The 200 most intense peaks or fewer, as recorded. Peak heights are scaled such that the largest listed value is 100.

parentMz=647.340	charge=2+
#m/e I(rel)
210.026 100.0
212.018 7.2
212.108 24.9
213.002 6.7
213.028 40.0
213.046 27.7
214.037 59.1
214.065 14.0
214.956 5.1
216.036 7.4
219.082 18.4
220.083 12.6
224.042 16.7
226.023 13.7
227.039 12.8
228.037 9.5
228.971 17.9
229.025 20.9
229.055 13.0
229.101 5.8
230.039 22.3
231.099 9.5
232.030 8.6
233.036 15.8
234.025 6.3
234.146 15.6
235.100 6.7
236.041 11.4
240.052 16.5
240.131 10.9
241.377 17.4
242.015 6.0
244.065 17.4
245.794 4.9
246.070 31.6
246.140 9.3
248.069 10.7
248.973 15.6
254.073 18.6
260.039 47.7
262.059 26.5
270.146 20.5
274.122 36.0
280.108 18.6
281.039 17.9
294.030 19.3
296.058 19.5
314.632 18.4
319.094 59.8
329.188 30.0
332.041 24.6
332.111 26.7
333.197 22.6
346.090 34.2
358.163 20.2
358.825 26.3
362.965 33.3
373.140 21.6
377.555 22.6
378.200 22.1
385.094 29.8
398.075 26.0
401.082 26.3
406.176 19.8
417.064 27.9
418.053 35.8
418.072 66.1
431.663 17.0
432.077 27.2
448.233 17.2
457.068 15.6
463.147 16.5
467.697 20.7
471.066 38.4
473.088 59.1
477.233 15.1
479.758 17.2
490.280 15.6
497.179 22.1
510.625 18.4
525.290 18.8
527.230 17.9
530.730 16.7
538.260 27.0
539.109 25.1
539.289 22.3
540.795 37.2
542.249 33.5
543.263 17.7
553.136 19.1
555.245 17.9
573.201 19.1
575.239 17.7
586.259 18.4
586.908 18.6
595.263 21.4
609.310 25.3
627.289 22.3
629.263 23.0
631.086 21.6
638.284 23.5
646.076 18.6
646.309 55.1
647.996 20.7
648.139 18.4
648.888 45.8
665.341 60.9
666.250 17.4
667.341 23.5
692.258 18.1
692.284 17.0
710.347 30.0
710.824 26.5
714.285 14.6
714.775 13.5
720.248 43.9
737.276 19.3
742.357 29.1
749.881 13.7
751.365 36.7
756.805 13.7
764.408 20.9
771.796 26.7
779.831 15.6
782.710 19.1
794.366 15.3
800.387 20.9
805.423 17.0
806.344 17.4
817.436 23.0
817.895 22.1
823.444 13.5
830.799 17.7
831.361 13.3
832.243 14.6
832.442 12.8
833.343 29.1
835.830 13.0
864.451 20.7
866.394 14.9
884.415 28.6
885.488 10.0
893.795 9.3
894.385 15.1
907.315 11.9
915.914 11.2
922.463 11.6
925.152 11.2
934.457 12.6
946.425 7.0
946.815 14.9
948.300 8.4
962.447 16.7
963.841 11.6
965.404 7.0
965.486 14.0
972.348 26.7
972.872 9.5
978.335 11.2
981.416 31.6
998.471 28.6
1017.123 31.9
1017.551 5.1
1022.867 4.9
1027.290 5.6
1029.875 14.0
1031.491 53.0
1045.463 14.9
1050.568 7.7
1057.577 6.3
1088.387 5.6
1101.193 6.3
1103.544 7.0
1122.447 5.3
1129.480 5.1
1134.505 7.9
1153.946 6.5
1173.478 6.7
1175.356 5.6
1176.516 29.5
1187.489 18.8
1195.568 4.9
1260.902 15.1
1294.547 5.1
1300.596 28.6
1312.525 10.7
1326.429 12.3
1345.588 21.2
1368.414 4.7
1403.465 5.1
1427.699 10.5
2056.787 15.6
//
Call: SLQTLLTM(ox)NEK, probable
Theoretical neutral mass: 1292.6646 Da; Share of listed intensity explained: 3%; Bonds covered: 4 of 10; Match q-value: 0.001; Order not fixed by the main ion series: S1-Q3, T7-K11
Identified fragments:
638.284: y5
751.365: y6 +L
864.451: y7 +L
965.486: y8 +T
329.188: b3 +SLQ

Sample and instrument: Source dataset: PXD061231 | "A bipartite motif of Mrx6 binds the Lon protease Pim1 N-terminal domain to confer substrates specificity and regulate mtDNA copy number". Source organism: Saccharomyces cerevisiae. The digestion used trypsin. Measurements were performed with impact II as the instrument. Note that fragments of known charge are reported as if singly charged.